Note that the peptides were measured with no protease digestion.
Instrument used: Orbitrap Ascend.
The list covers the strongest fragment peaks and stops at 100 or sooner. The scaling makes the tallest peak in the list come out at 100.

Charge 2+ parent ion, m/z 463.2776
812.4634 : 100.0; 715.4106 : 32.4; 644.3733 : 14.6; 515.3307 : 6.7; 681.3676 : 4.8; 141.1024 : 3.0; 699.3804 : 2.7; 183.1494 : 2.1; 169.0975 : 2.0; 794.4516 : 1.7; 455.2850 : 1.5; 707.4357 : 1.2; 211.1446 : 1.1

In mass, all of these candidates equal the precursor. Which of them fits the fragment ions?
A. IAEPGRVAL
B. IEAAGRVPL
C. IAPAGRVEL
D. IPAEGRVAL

D, that is, IPAEGRVAL. The number of matched b and y ions is 3 for A, 2 for B, 3 for C and 6 for D.

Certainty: secure, 98%
Interpreted peaks: y8 = 812.4634 | y7 = 715.4106 | y6 = 644.3733 | y5 = 515.3307 | internal PA-CO = 141.1024 | a2 = 183.1494 | internal PA = 169.0975 | b8 = 794.4516 | b2 = 211.1446